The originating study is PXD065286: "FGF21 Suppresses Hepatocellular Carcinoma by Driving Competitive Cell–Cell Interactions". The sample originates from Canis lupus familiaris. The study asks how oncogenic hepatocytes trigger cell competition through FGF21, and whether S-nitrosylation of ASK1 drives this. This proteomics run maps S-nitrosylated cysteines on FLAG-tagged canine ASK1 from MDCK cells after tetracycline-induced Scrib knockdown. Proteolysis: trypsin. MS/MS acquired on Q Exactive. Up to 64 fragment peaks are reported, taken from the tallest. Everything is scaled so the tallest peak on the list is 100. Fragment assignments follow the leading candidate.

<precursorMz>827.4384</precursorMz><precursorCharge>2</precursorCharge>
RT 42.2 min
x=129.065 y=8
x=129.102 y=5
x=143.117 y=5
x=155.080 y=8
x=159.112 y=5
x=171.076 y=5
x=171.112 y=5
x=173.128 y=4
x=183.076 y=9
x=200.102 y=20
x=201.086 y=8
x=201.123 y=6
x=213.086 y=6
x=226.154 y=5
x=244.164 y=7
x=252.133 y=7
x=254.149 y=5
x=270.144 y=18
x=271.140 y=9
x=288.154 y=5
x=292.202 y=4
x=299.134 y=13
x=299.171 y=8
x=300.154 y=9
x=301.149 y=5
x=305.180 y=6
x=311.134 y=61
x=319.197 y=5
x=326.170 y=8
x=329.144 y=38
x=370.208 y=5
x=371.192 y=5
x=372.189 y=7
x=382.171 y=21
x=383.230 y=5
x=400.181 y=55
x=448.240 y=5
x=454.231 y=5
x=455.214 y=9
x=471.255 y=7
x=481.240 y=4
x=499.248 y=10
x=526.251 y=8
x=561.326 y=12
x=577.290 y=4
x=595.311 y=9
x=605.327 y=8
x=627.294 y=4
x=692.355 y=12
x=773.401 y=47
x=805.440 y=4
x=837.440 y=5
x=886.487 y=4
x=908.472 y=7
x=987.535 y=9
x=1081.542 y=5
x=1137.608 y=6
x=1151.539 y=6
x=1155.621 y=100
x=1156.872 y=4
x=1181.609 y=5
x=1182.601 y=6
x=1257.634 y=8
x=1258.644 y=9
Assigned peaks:
| m/z | ion |
|---|---|
| 319.20 | y3 +ATK |
| 448.24 | y4 +E |
| 561.33 | y5 +L |
| 773.40 | y7 +PD |
| 886.49 | y8 +L |
| 987.54 | y9 +T |
| 1155.62 | y11 +PA |
| 201.09 | b2 +EA |
| 329.14 | b3 +Q |
| 400.18 | b4 +A |
| 499.25 | b5 +V |
| 129.10 | y1-H2O |
| 1137.61 | y11-H2O |
| 183.08 | b2-H2O |
| 311.13 | b3-H2O |
| 382.17 | b4-H2O |
| 481.24 | b5-H2O |
| 301.15 | a3 |
| 372.19 | a4 |
| 471.26 | a5 |
| 143.12 | int AV-CO |
| 171.11 | int AV |
| 200.10 | int AQ |
| 213.09 | int PD |
| 252.13 | int PAT-H2O |
| 270.14 | int PAT |
| 271.14 | int AQA |
| 299.17 | int QAV |
| 326.17 | int LPD |
| 370.21 | int AQAV |
| 383.23 | int PATL |
| 455.21 | int PDLE |
| 526.25 | int PDLEA |
| 595.31 | int PATLPD |
| 627.29 | int PDLEAT |
Match: EAQAVPATLPDLEATK
ID confidence: near certain, 99%
Mods: none; Elemental formula: C72H120N18O26; Share of listed intensity explained: 75%; Cleavages seen: 10 of 15; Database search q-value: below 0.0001; Protein: Plectin (PLEC, A0A8I3N0L9); Residues: 1193-1208; Precursor neutral mass: 1652.862 Da